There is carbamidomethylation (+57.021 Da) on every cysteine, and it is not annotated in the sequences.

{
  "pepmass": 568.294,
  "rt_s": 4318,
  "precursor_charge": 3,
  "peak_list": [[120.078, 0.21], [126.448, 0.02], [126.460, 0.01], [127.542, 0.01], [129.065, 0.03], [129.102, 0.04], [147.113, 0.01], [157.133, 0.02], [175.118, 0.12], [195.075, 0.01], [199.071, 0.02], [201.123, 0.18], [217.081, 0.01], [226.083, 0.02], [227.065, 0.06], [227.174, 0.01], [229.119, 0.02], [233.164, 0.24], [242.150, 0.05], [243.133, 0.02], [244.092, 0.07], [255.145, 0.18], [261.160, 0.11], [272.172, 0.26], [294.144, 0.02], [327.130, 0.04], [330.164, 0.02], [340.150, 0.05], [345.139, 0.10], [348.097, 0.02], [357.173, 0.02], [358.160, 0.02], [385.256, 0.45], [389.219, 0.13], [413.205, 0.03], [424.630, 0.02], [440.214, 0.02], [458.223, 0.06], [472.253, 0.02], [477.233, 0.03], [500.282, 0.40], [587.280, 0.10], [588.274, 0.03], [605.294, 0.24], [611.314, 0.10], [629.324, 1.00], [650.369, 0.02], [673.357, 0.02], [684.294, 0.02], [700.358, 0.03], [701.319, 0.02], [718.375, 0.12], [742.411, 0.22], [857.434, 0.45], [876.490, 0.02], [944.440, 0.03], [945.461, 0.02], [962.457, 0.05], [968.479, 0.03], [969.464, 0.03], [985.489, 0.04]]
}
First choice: FLQTDIQDIEDLPR (almost certain, 99%)
Modified residues: none
Chemical formula: C75H119N19O26
Calculated mass: 1701.8574 Da
Matched intensity: 84%
Bonds covered: 11 of 13
Organism: Sordaria macrospora
Neutral mass: 1701.860 Da
Stretches of unproven order: F1-L2, T4-D5
Fragment annotation: y1 175.118 | int. TD-H2O 199.071 | int. DI-CO 201.123 | int. TD 217.081 | int. DI 229.119 | a2 233.164 | int. LQ 242.150 | int. IE 243.133 | int. QD 244.092 | y2-NH3 255.145 | b2 261.160 | y2 272.172 | int. QTD-H2O 327.130 | int. TDI 330.164 | int. DIE-H2O 340.150 | int. QTD 345.139 | int. DIE 358.160 | y3 385.256 | b3 389.219 | int. LQTD 458.223 | b4-H2O 472.253 | y4 500.282 | b5-H2O 587.280 | b5 605.294 | y5-H2O 611.314 | y5 629.324 | b6 718.375 | y6 742.411 | y7 857.434 | b8-NH3 944.440 | y8 985.489

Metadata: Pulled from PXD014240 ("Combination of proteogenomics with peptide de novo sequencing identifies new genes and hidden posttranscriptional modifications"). The analysed material came from Sordaria macrospora. Sample details: strain: R19027 (wild type); genotype: wild type; genome: PRJNA391581; material: mycelium; time: 7 days; medium: BMM liquid medium; method: trypsin digestion, pH 8. Cleaved with trypsin.